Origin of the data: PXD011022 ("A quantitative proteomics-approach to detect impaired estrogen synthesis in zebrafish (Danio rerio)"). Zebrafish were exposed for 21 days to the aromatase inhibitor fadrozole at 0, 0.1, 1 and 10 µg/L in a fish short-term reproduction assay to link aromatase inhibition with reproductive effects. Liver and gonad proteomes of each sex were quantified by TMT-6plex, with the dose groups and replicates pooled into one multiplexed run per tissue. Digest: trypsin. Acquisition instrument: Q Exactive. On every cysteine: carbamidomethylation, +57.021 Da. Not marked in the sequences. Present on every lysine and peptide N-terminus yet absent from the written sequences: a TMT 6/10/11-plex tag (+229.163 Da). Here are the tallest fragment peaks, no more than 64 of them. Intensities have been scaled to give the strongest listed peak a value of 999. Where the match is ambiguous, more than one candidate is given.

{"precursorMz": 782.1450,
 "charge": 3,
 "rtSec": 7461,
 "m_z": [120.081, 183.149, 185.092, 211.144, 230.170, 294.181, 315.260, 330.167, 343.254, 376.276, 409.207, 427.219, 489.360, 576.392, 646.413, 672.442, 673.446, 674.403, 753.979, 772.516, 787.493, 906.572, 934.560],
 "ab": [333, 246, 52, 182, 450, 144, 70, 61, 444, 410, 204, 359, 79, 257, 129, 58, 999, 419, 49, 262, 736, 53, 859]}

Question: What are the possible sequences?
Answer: IPSFIFPLTDLVVPSIK, probability 99%

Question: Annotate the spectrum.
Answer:
673.45	y4
934.56	b6
787.49	b5
230.17	tag ion
343.25	b1
674.40	b4
376.28	y1
427.22	int. PLTD
120.08	imm(F)
772.52	y5
576.39	y3
183.15	int. PL-28
211.14	int. PL
646.41	a4
489.36	y2
315.26	a1
330.17	int. LTD
906.57	a6
185.09	int. PS

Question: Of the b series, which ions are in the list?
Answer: b1, b4, b5 and b6.

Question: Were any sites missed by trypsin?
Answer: No.

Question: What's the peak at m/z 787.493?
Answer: Peak m/z 787.493 -> b5: the first 5 residues (IPSFI), charge 1+.

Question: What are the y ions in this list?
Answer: y1, y2, y3, y4 and y5.